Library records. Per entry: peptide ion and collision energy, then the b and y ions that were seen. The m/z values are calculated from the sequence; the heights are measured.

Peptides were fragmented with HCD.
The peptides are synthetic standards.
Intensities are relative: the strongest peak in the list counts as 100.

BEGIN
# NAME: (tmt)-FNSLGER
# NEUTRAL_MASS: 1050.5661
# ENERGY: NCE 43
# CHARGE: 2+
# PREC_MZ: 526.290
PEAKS
  (175.119 100) y(1)
  (304.162 2) y(2)
  (361.183 9) y(3)
  (377.239 20) b(1)
  (474.267 7) y(4)
  (491.282 27) b(2)
  (561.299 11) y(5)
  (578.314 47) b(3)
  (675.342 16) y(6)
  (691.398 13) b(4)
  (748.419 21) b(5)
  (877.462 13) b(6)
END

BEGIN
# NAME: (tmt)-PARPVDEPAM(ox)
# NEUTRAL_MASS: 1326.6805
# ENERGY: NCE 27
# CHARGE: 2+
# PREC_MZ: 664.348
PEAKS
  (237.090 8) y(2)
  (334.143 35) y(3)
  (375.745 4) b(5) 2+
  (433.258 100) b(6) 2+
  (463.186 12) y(4)
  (497.780 77) b(7) 2+
  (546.306 15) b(8) 2+
  (554.361 7) b(3)
  (581.825 41) b(9) 2+
  (750.482 3) b(5)
  (774.334 5) y(7)
  (865.509 29) b(6)
  (994.552 21) b(7)
  (1162.642 10) b(9)
END

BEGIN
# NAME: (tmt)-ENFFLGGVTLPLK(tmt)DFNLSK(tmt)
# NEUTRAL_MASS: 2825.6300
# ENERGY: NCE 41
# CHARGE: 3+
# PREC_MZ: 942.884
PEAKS
  (359.213 76) b(1)
  (376.276 36) y(1)
  (463.308 43) y(2)
  (473.256 98) b(2)
  (576.392 17) y(3)
  (620.324 100) b(3)
  (655.398 4) y(7) 2+
  (690.435 13) y(4)
  (711.940 1) y(8) 2+
  (760.466 11) y(9) 2+
  (767.393 79) b(4)
  (817.008 2) y(10) 2+
  (837.503 22) y(5)
  (880.477 28) b(5)
  (937.498 21) b(6)
  (952.530 13) y(6)
  (994.520 43) b(7)
  (1030.630 2) y(15) 2+
  (1093.588 16) b(8)
  (1194.636 12) b(9)
  (1307.720 4) b(10)
  (1309.788 4) y(7)
  (1422.872 2) y(8)
  (1519.925 7) y(9)
END

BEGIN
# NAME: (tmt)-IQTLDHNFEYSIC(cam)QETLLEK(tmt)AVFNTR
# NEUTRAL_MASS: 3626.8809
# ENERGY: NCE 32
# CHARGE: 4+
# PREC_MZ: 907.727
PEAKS
  (175.119 9) y(1)
  (276.167 3) y(2)
  (343.254 8) b(1)
  (390.210 3) y(3)
  (469.269 45) b(6) 2+
  (471.313 3) b(2)
  (526.290 100) b(7) 2+
  (532.824 10) y(7) 2+
  (537.278 8) y(4)
  (572.361 6) b(3)
  (597.346 8) y(8) 2+
  (599.825 39) b(8) 2+
  (636.346 4) y(5)
  (653.888 8) y(9) 2+
  (664.346 80) b(9) 2+
  (685.445 5) b(4)
  (707.383 4) y(6)
  (710.430 7) y(10) 2+
  (713.387 3) y(16) 3+
  (745.878 27) b(10) 2+
  (760.954 15) y(11) 2+
  (789.393 15) b(11) 2+
  (800.472 39) b(5)
  (825.475 17) y(12) 2+
  (845.936 4) b(12) 2+
  (889.504 26) y(13) 2+
  (937.530 11) b(6)
  (943.479 6) y(21) 3+
  (969.519 56) y(14) 2+
  (974.509 4) b(20) 3+
  (1026.062 22) y(15) 2+
  (1069.578 37) y(16) 2+
  (1151.109 35) y(17) 2+
  (1215.630 23) y(18) 2+
  (1289.165 14) y(19) 2+
END

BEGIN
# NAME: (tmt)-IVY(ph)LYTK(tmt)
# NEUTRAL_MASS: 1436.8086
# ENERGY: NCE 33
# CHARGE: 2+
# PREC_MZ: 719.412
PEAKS
  (343.254 100) b(1)
  (376.276 43) y(1)
  (442.323 40) b(2)
  (477.323 33) y(2)
  (548.288 5) y(6) 2+
  (640.387 38) y(3)
  (685.352 24) b(3)
  (753.471 21) y(4)
  (798.436 25) b(4)
  (961.500 18) b(5)
  (996.500 29) y(5)
  (1062.547 7) b(6)
  (1095.569 52) y(6)
END

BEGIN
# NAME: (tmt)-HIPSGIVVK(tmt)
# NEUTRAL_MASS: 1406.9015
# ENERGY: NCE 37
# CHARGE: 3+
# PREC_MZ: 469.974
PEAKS
  (238.176 1) y(2) 2+
  (240.660 3) b(2) 2+
  (289.187 5) b(3) 2+
  (332.703 6) b(4) 2+
  (361.213 22) b(5) 2+
  (367.229 61) b(1)
  (376.276 80) y(1)
  (417.755 2) b(6) 2+
  (475.344 99) y(2)
  (480.313 100) b(2)
  (574.413 56) y(3)
  (664.398 6) b(4)
  (687.497 3) y(4)
  (721.419 49) b(5)
  (744.518 6) y(5)
  (831.550 6) y(6)
  (834.503 14) b(6)
  (933.572 1) b(7)
END

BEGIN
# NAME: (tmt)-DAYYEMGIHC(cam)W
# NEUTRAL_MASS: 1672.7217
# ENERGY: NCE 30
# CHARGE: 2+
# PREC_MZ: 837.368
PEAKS
  (205.097 3) y(1)
  (345.197 20) b(1)
  (365.128 78) y(2)
  (416.234 16) b(2)
  (502.187 93) y(3)
  (579.298 26) b(3)
  (615.271 4) y(4)
  (655.308 100) b(9) 2+
  (672.292 9) y(5)
  (735.323 54) b(10) 2+
  (742.361 20) b(4)
  (803.333 8) y(6)
  (871.404 46) b(5)
  (932.375 2) y(7)
  (1002.444 22) b(6)
  (1059.465 97) b(7)
  (1095.439 2) y(8)
  (1172.550 86) b(8)
  (1258.502 1) y(9)
  (1309.608 10) b(9)
  (1329.539 2) y(10)
END

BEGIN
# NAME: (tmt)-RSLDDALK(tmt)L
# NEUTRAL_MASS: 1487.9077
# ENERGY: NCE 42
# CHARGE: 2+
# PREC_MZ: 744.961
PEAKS
  (386.271 38) b(1)
  (408.724 7) b(5) 2+
  (473.303 6) b(2)
  (489.360 37) y(2)
  (500.785 2) b(7) 2+
  (586.387 13) b(3)
  (602.444 12) y(3)
  (673.481 54) y(4)
  (679.414 15) b(8) 2+
  (701.414 92) b(4)
  (788.508 28) y(5)
  (816.441 100) b(5)
  (887.478 8) b(6)
  (903.535 7) y(6)
  (1000.562 12) b(7)
  (1016.619 5) y(7)
  (1103.651 13) y(8)
END

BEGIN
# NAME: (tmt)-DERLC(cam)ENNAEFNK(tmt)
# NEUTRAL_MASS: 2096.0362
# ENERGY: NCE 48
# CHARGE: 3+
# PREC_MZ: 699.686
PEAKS
  (315.674 36) b(3) 2+
  (345.197 100) b(1)
  (372.216 2) b(4) 2+
  (376.276 58) y(1)
  (452.231 7) b(5) 2+
  (474.240 38) b(2)
  (490.319 43) y(2)
  (516.753 11) b(6) 2+
  (573.774 21) b(7) 2+
  (630.341 6) b(3)
  (630.796 32) b(8) 2+
  (637.387 22) y(3)
  (666.314 6) b(9) 2+
  (730.836 4) b(10) 2+
  (743.425 4) b(4)
  (766.430 8) y(4)
  (804.370 1) b(11) 2+
  (837.467 4) y(5)
  (1032.498 2) b(6)
  (1146.541 4) b(7)
  (1260.584 2) b(8)
END

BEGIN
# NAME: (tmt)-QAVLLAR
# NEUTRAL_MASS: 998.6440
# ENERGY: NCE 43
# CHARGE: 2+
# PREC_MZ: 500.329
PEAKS
  (175.119 100) y(1)
  (246.156 8) y(2)
  (358.229 34) b(1)
  (359.240 9) y(3)
  (429.266 62) b(2)
  (472.324 9) y(4)
  (528.334 88) b(3)
  (571.393 7) y(5)
  (641.418 65) b(4)
  (642.430 35) y(6)
  (754.502 11) b(5)
END

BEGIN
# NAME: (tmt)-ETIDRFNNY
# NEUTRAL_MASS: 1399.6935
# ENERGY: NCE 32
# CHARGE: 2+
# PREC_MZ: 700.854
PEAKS
  (182.081 9) y(1)
  (296.124 6) y(2)
  (359.213 36) b(1)
  (422.740 35) b(5) 2+
  (460.260 25) b(2)
  (553.296 21) b(7) 2+
  (573.345 36) b(3)
  (610.317 55) b(8) 2+
  (688.371 100) b(4)
  (713.337 89) y(5)
  (844.473 7) b(5)
  (941.448 17) y(7)
  (1042.495 69) y(8)
  (1105.584 6) b(7)
END

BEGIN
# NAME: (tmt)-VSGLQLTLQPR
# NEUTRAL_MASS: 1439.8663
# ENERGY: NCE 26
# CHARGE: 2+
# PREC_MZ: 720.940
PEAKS
  (175.119 6) y(1)
  (272.172 32) y(2)
  (329.239 88) b(1)
  (400.230 10) y(3)
  (416.271 23) b(2)
  (473.292 11) b(3)
  (586.376 21) b(4)
  (614.362 14) y(5)
  (714.435 31) b(5)
  (727.446 13) y(6)
  (827.519 20) b(6)
  (855.505 22) y(7)
  (928.567 22) b(7)
  (968.589 7) y(8)
  (1025.610 26) y(9)
  (1041.651 22) b(8)
  (1112.642 100) y(10)
  (1169.709 56) b(9)
END